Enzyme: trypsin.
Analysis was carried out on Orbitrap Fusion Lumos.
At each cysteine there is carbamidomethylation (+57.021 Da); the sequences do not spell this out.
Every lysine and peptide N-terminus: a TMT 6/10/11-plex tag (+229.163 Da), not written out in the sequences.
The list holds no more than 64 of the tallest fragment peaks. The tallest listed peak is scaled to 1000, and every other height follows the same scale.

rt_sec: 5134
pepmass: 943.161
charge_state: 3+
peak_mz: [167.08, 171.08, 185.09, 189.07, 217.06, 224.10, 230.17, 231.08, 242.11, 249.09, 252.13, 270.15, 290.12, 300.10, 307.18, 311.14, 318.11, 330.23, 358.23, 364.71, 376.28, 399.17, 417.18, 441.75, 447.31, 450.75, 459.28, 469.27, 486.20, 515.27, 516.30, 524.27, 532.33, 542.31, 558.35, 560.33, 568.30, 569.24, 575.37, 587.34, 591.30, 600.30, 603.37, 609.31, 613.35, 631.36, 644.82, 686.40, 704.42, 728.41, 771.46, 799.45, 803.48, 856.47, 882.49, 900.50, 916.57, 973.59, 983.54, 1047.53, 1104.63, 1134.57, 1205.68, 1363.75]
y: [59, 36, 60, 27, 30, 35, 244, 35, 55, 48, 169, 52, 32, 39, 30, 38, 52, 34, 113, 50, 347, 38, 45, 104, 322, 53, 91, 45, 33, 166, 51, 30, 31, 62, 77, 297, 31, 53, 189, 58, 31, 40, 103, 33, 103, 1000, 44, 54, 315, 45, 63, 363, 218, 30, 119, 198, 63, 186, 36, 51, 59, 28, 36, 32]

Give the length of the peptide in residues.
Peptide length = 24 residues.

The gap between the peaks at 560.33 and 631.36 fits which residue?
Delta = 71.03; match: alanine (A) (residue mass 71.04).

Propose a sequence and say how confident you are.
- QTTAPATM(ox)STAASGTTMGLVEQAK | high, 99%

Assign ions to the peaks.
631.36 b4, 799.45 b6, 376.28 y1, 447.31 y2, 704.42 y4, 560.33 b3, 230.17 tag ion, 803.48 y5, 900.50 b7, 575.37 y3, 973.59 y7, 252.13 internal-TAP-H2O, 882.49 b7-H2O, 358.23 b1, 603.37 a4, 613.35 b4-H2O, 459.28 b2, 558.35 y3-NH3, 916.57 y6, 771.46 a6, 542.31 b3-H2O, 1104.63 y8, 686.40 y4-H2O, 270.15 internal-TAP, 1047.53 b8, 249.09 internal-TM(ox), 417.18 internal-PATM(ox), 728.41 b5, 1205.68 y9, 983.54 b8-CH4SO, 231.08 internal-TM(ox)-H2O, 330.23 a1, 1363.75 y11, 290.12 internal-TMG, 532.33 a3, 1134.57 b9, 189.07 internal-MG

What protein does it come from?
Calcium/calmodulin-dependent protein kinase type II subunit beta (Camk2b, P28652), residues 319 to 342.

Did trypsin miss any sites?
It has none.